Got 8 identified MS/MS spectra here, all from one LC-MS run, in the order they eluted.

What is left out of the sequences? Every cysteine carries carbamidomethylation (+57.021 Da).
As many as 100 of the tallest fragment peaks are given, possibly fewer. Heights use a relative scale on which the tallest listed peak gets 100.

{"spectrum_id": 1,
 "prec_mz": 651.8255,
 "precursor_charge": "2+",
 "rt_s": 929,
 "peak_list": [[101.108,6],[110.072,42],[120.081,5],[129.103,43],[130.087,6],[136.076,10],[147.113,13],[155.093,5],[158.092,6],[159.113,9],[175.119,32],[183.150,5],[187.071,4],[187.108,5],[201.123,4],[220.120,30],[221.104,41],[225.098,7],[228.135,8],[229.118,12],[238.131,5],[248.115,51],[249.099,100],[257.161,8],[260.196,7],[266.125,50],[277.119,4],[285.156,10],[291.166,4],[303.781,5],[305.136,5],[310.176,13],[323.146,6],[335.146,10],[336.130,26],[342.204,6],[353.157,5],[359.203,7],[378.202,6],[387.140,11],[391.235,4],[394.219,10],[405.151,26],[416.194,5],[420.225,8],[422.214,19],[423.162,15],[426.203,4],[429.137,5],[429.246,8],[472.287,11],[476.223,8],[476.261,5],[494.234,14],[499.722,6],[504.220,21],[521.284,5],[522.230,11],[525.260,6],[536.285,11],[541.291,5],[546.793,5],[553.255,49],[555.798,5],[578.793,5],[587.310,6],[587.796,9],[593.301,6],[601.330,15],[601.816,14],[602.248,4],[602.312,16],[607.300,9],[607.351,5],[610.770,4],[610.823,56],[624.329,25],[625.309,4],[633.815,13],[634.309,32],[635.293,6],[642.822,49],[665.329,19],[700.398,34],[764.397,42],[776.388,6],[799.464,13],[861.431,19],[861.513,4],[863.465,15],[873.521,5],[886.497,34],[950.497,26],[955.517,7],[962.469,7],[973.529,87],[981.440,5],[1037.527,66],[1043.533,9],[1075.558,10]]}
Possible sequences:
1) QHSSVVETM(ox)LR - 0.99
Explained intensity: 50%
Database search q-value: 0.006
Residues whose order the peaks leave open: T8-L10
Labelled peaks: {"110.072": "Imm-H", "158.092": "y1-NH3", "175.119": "y1", "238.131": "a2", "248.115": "b2-H2O", "249.099": "b2-NH3", "266.125": "b2", "335.146": "b3-H2O", "336.130": "b3-NH3", "353.157": "b3", "423.162": "b4-NH3", "426.203": "b8-NH3^2", "472.287": "y4-CH4SO", "522.230": "b5-NH3", "536.285": "y4", "555.798": "y10-CH4SO^2", "578.793": "y10-H2O^2", "587.796": "y10^2", "601.330": "y5-CH4SO", "642.822": "precursor-H2O^2", "665.329": "y5", "700.398": "y6-CH4SO", "764.397": "y6", "799.464": "y7-CH4SO", "863.465": "y7", "886.497": "y8-CH4SO", "950.497": "y8", "973.529": "y9-CH4SO", "1037.527": "y9"}

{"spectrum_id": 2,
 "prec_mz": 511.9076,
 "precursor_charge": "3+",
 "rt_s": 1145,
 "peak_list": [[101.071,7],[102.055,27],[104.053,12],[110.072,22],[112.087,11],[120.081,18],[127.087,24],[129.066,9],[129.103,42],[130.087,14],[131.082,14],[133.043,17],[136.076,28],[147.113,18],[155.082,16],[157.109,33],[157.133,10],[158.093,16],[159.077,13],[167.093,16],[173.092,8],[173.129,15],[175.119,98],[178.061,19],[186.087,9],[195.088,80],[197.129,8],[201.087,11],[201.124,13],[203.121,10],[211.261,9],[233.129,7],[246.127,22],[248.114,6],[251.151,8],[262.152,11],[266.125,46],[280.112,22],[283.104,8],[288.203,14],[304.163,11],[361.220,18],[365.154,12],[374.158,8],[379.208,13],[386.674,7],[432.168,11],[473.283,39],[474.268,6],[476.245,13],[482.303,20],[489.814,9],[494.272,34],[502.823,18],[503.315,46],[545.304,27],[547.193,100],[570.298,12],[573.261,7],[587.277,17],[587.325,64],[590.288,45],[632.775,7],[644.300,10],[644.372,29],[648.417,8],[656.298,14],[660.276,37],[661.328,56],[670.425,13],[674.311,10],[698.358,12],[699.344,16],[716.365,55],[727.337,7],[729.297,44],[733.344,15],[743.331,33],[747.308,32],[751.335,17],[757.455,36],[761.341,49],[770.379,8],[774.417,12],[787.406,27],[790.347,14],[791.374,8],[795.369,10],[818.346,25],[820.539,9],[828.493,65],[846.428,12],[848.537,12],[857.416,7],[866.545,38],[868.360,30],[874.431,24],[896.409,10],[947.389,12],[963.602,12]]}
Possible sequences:
1) RCDDLSAENGQLR - 0.99
Explained intensity: 36%
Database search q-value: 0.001
Residues whose order the peaks leave open: R1-D3, G10-Q11
Labelled peaks: {"101.071": "Imm-Q", "102.055": "Imm-E", "112.087": "Imm-R-NH3", "133.043": "Imm-C(cam)", "157.109": "y1-H2O", "158.093": "y1-NH3", "175.119": "y1", "288.203": "y2", "365.154": "b6-H2O^2", "374.158": "b6^2", "432.168": "b3", "473.283": "y4", "547.193": "b4", "570.298": "y5-NH3", "587.325": "y5", "660.276": "b5", "698.358": "y6-H2O", "699.344": "y6-NH3", "716.365": "y6", "729.297": "b6-H2O", "747.308": "b6", "770.379": "y7-NH3", "787.406": "y7", "790.347": "a7", "818.346": "b7", "857.416": "y8-NH3", "874.431": "y8", "947.389": "b8"}

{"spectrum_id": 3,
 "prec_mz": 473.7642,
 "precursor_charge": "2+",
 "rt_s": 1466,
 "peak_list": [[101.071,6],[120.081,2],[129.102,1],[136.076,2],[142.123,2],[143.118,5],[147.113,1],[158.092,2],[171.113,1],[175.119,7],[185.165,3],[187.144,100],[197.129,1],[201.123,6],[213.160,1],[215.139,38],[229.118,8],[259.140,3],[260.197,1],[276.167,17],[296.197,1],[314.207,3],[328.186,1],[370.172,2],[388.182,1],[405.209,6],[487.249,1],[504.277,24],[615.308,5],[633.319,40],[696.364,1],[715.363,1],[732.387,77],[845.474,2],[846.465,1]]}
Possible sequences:
1) TLVEVETR - 0.99
Explained intensity: 93%
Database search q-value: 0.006
Residues whose order the peaks leave open: none
Labelled peaks: {"158.092": "y1-NH3", "175.119": "y1", "185.165": "internal-LV-CO", "187.144": "a2", "197.129": "b2-H2O", "201.123": "internal-VE-CO", "213.160": "internal-LV", "215.139": "b2", "229.118": "internal-VE", "259.140": "y2-NH3", "276.167": "y2", "296.197": "b3-H2O", "314.207": "b3", "328.186": "internal-VEV", "388.182": "y3-NH3", "405.209": "y3", "487.249": "y4-NH3", "504.277": "y4", "615.308": "y5-H2O", "633.319": "y5", "715.363": "y6-NH3", "732.387": "y6", "845.474": "y7"}

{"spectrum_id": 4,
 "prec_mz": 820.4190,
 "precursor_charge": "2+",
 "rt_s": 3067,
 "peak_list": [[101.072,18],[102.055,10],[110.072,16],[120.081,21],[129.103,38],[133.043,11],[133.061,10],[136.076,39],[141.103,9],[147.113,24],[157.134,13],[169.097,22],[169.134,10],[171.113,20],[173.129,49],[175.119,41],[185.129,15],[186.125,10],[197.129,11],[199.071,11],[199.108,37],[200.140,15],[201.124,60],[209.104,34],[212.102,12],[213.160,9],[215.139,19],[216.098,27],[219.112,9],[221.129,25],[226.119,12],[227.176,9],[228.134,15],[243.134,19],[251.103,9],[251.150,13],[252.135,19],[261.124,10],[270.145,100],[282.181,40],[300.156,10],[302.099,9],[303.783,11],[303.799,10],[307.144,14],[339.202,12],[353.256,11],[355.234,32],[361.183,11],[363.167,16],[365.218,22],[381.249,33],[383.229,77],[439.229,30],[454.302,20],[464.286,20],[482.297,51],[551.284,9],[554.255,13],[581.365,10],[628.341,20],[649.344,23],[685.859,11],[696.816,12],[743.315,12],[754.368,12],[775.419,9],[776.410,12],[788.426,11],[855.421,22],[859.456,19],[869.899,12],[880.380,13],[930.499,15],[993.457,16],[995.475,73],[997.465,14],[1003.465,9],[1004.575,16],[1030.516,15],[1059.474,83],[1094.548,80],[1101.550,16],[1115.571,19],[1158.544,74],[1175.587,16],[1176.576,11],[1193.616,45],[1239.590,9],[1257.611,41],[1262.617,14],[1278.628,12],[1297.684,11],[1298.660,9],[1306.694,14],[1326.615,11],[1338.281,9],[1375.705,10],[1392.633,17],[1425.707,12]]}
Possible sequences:
1) TPALVVGM(ox)TSLDTYR - 0.99
Explained intensity: 50%
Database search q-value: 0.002
Residues whose order the peaks leave open: T1-P2, G7-M8, S10-L11, T13-Y14
Labelled peaks: {"136.076": "Imm-Y", "171.113": "a2", "175.119": "y1", "199.108": "b2", "252.135": "b3-H2O", "270.145": "b3", "282.181": "internal-PAL", "355.234": "a4", "365.218": "b4-H2O", "381.249": "internal-PALV", "383.229": "b4", "439.229": "y3", "454.302": "a5", "464.286": "b5-H2O", "482.297": "b5", "554.255": "y4", "581.365": "b6", "685.859": "y12^2", "754.368": "y6", "788.426": "precursor-CH4SO^2", "855.421": "y7", "995.475": "y9-CH4SO", "1059.474": "y9", "1094.548": "y10-CH4SO", "1158.544": "y10", "1193.616": "y11-CH4SO", "1239.590": "y11-H2O", "1257.611": "y11", "1306.694": "y12-CH4SO"}

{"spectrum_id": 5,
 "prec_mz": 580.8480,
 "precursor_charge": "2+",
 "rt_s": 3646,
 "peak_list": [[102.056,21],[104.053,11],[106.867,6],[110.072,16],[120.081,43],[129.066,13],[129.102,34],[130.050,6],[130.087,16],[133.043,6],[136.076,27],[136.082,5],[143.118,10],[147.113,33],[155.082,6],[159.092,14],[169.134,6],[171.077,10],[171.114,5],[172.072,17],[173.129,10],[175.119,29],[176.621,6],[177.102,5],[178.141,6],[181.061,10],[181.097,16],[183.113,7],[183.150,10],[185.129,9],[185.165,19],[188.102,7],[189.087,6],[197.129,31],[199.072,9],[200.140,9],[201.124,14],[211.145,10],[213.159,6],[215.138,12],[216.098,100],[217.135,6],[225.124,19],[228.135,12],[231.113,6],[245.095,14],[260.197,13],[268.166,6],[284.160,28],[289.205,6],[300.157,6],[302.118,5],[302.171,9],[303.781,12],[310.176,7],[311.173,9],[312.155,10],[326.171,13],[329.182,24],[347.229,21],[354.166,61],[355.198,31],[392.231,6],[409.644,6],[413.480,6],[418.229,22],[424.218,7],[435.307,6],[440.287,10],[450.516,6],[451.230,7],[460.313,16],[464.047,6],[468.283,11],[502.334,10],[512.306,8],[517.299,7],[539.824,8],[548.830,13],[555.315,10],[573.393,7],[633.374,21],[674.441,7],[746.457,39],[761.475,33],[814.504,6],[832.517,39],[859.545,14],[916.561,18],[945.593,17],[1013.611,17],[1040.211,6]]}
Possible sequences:
1) TNLASTLLSLK - 0.99
Explained intensity: 33%
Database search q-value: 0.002
Residues whose order the peaks leave open: T1-N2
Labelled peaks: {"129.102": "y1-H2O", "130.087": "y1-NH3", "147.113": "y1", "188.102": "a2", "199.072": "b2-NH3", "216.098": "b2", "260.197": "y2", "284.160": "internal-STL-H2O", "302.171": "internal-STL", "311.173": "b3-H2O", "312.155": "b3-NH3", "329.182": "b3", "347.229": "y3", "460.313": "y4", "573.393": "y5", "674.441": "y6", "761.475": "y7", "814.504": "y8-H2O", "832.517": "y8", "945.593": "y9"}

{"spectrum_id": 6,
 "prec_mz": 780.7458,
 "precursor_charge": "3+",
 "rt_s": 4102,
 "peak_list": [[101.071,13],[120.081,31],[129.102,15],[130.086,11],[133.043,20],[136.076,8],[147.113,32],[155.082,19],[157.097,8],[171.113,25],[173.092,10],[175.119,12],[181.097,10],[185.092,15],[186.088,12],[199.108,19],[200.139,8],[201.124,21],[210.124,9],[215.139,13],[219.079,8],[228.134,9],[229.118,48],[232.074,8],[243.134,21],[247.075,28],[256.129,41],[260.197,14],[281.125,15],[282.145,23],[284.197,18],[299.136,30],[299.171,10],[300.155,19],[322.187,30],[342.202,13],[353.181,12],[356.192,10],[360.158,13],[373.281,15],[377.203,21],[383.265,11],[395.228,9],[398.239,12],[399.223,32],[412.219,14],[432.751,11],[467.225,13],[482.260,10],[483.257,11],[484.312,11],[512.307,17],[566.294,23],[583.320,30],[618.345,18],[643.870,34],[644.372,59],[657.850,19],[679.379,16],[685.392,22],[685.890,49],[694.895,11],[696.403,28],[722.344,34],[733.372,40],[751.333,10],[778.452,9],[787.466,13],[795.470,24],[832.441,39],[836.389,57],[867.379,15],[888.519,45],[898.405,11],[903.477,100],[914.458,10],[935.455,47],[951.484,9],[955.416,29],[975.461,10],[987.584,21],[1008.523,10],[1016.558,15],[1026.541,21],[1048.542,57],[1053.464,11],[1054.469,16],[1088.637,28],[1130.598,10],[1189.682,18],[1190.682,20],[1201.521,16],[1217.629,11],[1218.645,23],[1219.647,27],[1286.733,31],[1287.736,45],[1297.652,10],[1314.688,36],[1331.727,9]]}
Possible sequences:
1) QGLGQVLVCAPSNIAVDQLTEK - 0.99
Explained intensity: 39%
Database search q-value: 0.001
Residues whose order the peaks leave open: Q1-G2, Q5-V6, C9-A10, Q18-L19, T20-E21
Labelled peaks: {"101.071": "a1", "129.102": "y1-H2O", "130.086": "y1-NH3", "133.043": "Imm-C(cam)", "147.113": "y1", "186.088": "b2", "228.134": "internal-GLG", "256.129": "internal-APS", "281.125": "internal-PSN-H2O", "282.145": "b3-NH3", "284.197": "internal-IAV", "299.136": "internal-PSN", "299.171": "b3", "356.192": "b4", "377.203": "y3", "398.239": "internal-LGQV", "399.223": "internal-IAVD", "412.219": "internal-PSNI", "467.225": "b5-NH3", "483.257": "internal-PSNIA", "566.294": "b6-NH3", "583.320": "b6", "618.345": "y5", "657.850": "y12^2", "679.379": "b7-NH3", "696.403": "b7", "733.372": "y6", "778.452": "b8-NH3", "795.470": "b8", "832.441": "y7", "903.477": "y8", "1008.523": "b10-H2O", "1016.558": "y9", "1026.541": "b10", "1130.598": "y10", "1217.629": "y11", "1297.652": "y12-NH3", "1314.688": "y12"}

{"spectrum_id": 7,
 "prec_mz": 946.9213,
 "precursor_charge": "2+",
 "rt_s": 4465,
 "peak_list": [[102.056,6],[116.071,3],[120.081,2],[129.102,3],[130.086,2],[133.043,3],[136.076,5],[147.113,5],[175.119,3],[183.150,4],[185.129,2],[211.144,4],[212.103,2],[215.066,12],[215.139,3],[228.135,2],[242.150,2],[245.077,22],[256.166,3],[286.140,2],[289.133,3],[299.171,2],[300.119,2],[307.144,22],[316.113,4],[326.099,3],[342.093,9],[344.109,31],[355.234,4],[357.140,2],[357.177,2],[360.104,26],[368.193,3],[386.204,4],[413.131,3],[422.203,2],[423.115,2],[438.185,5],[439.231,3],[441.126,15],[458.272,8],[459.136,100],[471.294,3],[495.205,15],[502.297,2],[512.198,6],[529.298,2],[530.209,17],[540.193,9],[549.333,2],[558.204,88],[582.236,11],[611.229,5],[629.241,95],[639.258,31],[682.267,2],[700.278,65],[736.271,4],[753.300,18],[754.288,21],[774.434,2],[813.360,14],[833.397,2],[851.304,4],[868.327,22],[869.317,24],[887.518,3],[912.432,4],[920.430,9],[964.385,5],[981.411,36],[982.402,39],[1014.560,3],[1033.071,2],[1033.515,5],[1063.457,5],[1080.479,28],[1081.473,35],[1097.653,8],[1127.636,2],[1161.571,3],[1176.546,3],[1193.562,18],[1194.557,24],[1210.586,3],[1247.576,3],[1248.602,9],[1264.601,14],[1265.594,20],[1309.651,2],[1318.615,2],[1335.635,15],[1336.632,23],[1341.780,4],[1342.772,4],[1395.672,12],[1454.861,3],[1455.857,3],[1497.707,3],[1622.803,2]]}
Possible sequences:
1) (ac)-DDEVQALVIDNGSGMCK - 0.99
Explained intensity: 45%
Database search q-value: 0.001
Residues whose order the peaks leave open: D1-Q5
Labelled peaks: {"102.056": "Imm-E", "129.102": "y1-H2O", "130.086": "y1-NH3", "133.043": "Imm-C(cam)", "147.113": "y1", "245.077": "a2", "289.133": "y2-H2O", "299.171": "internal-VQA", "307.144": "y2", "357.177": "internal-EVQ", "438.185": "y3", "495.205": "y4", "582.236": "y5", "611.229": "b5-H2O", "629.241": "b5", "639.258": "y6", "682.267": "b6-H2O", "700.278": "b6", "736.271": "y7-NH3", "753.300": "y7", "813.360": "b7", "851.304": "y8-NH3", "868.327": "y8", "912.432": "b8", "964.385": "y9-NH3", "981.411": "y9", "1063.457": "y10-NH3", "1080.479": "y10", "1176.546": "y11-NH3", "1193.562": "y11", "1194.557": "y11+i", "1247.576": "y12-NH3", "1264.601": "y12", "1265.594": "y12+i"}

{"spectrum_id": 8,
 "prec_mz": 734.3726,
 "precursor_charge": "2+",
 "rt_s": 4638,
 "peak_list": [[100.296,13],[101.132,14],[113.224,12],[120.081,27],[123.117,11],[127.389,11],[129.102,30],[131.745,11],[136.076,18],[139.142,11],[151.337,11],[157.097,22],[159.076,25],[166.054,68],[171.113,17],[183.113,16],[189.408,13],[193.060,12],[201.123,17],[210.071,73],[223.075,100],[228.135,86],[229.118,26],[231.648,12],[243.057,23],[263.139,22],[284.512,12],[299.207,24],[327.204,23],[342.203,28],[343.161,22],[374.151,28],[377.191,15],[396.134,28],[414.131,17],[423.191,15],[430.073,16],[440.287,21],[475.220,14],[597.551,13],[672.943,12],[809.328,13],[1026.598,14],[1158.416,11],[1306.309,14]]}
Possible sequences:
1) AVGVIAEYLESLGM(ox) - 0.85
Explained intensity: 38%
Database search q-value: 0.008
Residues whose order the peaks leave open: A1-V2, A6-E10, S11-L12
Labelled peaks: {"136.076": "Imm-Y", "159.076": "y2-CH4SO", "166.054": "y1", "171.113": "b2", "223.075": "y2", "228.135": "b3", "299.207": "a4", "327.204": "b4", "423.191": "y4", "440.287": "b5"}

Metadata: The digesting enzyme was trypsin. Spectrometer: Q Exactive HF.